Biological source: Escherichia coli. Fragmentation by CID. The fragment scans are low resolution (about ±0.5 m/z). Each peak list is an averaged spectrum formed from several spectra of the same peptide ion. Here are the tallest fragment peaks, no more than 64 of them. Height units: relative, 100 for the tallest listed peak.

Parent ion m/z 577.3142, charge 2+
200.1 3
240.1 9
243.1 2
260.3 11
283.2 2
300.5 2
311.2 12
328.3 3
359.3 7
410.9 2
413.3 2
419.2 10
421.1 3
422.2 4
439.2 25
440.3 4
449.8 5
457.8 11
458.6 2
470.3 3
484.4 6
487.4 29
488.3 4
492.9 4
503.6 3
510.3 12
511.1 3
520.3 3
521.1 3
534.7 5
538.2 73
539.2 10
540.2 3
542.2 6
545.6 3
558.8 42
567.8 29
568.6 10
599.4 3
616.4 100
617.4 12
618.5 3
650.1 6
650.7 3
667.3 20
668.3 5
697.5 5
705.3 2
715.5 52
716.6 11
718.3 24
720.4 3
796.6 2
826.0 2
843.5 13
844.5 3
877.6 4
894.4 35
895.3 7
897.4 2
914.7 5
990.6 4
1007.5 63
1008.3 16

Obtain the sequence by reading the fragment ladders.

Given a precursor m/z of 577.3142 and a charge of 2+, the neutral mass equals 1152.614 Da.

The y series goes from the C-terminus, and its starting value is water plus a proton (19.018):
y2 260.3: +241.3 = a gap that could be K/Q + L/I
y3 359.3: +99.0 = V
y4 487.4: +128.1 = K/Q
y5 616.4: +129.0 = E
y6 715.5: +99.1 = V
y7 843.5: +128.0 = K/Q
From the end of the y ladder to the whole peptide (MH+): 310.1 = a gap that could be F + Y, or M(+15.99) + Y

b series, N-terminal end first, starting from the mass of a proton (1.007):
b ion 240.1: +239.1 = a gap, not read here
b ion 311.2: +71.1 = A
b ion 439.2: +128.0 = K/Q
b ion 538.2: +99.0 = V
b ion 667.3: +129.1 = E
b ion 894.4: +227.1 = a gap that could be A + R, or K/Q + V, or L/I + N
b ion 1007.5: +113.1 = L/I
MH+ less water exceeds the last b ion by 128.1, corresponding to K/Q

So far the sequence reads [239.1 Da]A(K/Q)VE(K/Q)VL(K/Q), with masses in place of the unread parts. Leu and Ile weigh the same, so both are written L.

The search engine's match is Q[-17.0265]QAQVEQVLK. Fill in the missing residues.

Q[-17.0265]Q weighs 239.091, for the gap of 239.1.
Peptide mass: 1152.614 Da (calculated).

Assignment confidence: 0.99
Peak assignments: 240.1 is b2; 243.1 is y2-NH3; 260.3 is y2; 283.2 is a3; 311.2 is b3; 359.3 is y3; 421.1 is b4-H2O; 422.2 is b4-NH3; 439.2 is b4; 440.3 is b4+i; 457.8 is y8^2; 470.3 is y4-NH3; 487.4 is y4; 488.3 is y4+i; 510.3 is a5; 520.3 is b5-H2O; 538.2 is b5; 539.2 is b5+i; 599.4 is y5-NH3; 616.4 is y5; 617.4 is y5+i; 667.3 is b6; 668.3 is b6+i; 697.5 is y6-H2O; 715.5 is y6; 716.6 is y6+i; 843.5 is y7; 844.5 is y7+i; 894.4 is b8; 895.3 is b8+i; 1007.5 is b9